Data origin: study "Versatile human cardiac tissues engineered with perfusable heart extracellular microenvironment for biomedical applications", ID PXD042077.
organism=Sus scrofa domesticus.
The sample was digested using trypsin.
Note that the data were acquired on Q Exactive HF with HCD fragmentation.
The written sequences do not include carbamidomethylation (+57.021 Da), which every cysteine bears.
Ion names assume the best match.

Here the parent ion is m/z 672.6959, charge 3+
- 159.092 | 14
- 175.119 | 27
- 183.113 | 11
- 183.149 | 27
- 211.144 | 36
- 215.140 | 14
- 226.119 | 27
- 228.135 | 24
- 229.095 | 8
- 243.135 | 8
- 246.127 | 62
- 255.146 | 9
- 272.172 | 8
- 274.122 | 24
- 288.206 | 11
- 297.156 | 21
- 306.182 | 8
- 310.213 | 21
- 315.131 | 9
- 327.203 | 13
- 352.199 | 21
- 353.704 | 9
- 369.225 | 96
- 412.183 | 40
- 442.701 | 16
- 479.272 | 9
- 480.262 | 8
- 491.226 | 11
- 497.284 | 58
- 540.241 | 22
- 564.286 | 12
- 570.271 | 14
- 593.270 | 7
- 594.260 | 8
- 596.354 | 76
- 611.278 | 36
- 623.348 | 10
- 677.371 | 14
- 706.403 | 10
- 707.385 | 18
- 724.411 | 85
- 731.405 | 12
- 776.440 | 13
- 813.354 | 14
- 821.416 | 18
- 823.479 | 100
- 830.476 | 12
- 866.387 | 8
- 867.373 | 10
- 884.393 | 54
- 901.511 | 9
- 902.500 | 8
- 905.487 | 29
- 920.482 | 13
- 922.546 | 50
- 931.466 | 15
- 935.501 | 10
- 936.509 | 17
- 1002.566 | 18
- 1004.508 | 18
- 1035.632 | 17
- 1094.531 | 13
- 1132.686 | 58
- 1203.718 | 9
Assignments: y(1) 175.119 | int(LP-28) 183.149 | int(LP) 211.144 | int(PQ) 226.119 | int(VQ) 228.135 | a(2) 246.127 | y(2)-17 255.146 | y(2) 272.172 | b(2) 274.122 | int(PQA) 297.156 | int(PLV) 310.213 | int(QAD) 315.131 | int(VVQ) 327.203 | y(3)-17 352.199 | y(3) 369.225 | int(PQAD) 412.183 | y(4)-18 479.272 | y(4)-17 480.262 | y(4) 497.284 | int(PQADQ) 540.241 | b(5) 570.271 | y(5) 596.354 | int(PQADQA) 611.278 | y(6)-17 707.385 | y(6) 724.411 | b(7) 813.354 | y(7) 823.479 | b(8)-18 866.387 | b(8)-17 867.373 | b(8) 884.393 | y(8) 922.546 | y(9) 1035.632 | b(10) 1094.531 | y(10) 1132.686 | y(11) 1203.718
Match: CLPQADQAPLVVQVQPPR [high]
Share of listed intensity explained: 76%
Bonds covered: 13 of 17
Neutral mass: 2015.066 Da